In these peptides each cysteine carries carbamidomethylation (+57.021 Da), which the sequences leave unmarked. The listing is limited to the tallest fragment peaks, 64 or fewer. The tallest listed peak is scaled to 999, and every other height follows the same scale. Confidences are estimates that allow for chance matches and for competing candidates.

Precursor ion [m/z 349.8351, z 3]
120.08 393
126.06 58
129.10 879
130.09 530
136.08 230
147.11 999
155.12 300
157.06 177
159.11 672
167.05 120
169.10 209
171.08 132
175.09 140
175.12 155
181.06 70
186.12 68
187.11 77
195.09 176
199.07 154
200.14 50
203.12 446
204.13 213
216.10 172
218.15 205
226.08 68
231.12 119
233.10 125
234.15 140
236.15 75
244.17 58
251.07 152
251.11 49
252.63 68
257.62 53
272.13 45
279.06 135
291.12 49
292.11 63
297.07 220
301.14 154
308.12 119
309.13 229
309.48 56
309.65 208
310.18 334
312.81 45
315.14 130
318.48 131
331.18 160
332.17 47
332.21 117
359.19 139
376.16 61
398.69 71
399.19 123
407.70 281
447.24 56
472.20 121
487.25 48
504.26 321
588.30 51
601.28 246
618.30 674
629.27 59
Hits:
1. NESVNGHYK 99%
Formula: C44H66N14O16
Cleavages seen: 6 of 8
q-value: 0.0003
Observed mass: 1046.483 Da
Assigned peaks: y1 at 147.11, y2 at 310.18, y3 at 447.24, y4 at 504.26, y4 2+ at 252.63, y5 at 618.30, y5 2+ at 309.65, y6 2+ at 359.19, y1-H2O at 129.10, y1-NH3 at 130.09, y5-NH3 at 601.28, y5-NH3 2+ at 301.14, b2-H2O at 226.08, a2 at 216.10, int(NGH) at 309.13, int(NGHY) at 472.20, Y immonium at 136.08

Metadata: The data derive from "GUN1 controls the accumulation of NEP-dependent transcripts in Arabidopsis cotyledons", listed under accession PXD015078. Source species: Arabidopsis thaliana. Recorded for this sample: strain: Col-0; genotype: wild type; material: seedlings (cotyledons); treatment: lincomycin; time: 6 days after sowing; extract: soluble protein fraction. Digestion: trypsin. Recorded on Q Exactive.